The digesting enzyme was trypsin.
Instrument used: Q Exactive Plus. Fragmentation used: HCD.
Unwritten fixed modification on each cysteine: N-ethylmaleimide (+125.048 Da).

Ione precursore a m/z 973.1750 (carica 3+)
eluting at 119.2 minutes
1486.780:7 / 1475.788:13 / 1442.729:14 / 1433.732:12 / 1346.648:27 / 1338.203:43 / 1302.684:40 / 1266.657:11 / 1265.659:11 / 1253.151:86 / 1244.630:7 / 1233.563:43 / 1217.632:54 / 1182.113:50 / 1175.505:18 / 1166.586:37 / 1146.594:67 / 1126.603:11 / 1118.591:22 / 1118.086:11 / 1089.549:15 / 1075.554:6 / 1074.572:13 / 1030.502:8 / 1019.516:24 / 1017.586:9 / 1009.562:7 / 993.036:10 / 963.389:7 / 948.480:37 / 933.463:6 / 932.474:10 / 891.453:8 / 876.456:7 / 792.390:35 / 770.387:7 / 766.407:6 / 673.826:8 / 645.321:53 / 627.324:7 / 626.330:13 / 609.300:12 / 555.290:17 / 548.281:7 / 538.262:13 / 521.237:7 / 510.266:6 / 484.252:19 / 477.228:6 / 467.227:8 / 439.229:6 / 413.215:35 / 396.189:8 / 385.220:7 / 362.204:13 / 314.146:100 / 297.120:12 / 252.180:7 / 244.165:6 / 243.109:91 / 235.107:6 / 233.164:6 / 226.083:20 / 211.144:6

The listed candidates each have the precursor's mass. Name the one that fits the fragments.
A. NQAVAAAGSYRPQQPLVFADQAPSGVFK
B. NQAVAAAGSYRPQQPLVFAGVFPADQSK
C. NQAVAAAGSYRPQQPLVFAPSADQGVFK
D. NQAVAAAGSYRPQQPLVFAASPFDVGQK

Pick B, NQAVAAAGSYRPQQPLVFAGVFPADQSK. Count of matched b and y ions: 25 for A, 30 for B, 25 for C and 26 for D.

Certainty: very strong
Peak assignments:
314.146	b3
243.109	b2
1253.151	y24²⁺
1146.594	y21²⁺
1217.632	y23²⁺
645.321	y6
1182.113	y22²⁺
1338.203	y26²⁺
1302.684	y25²⁺
1166.586	y11
948.480	y9
413.215	b4
792.390	y7
1019.516	y10
1118.591	y20²⁺ iso1
226.083	b2-NH3
484.252	b5
555.290	b6
1089.549	b11
1442.729	b14
538.262	b6-NH3
626.330	b7
1475.788	y14
362.204	y3
1074.572	y19²⁺
297.120	b3-NH3
609.300	b7-NH3
1266.657	y12 iso1
1265.659	y12
1118.086	y20²⁺
993.036	y18²⁺
396.189	b4-NH3
467.227	b5-NH3
891.453	y8
385.220	a4
770.387	b9
1244.630	y24-NH3²⁺
876.456	b17²⁺
211.144	int(PL)
477.228	y4
510.266	y10²⁺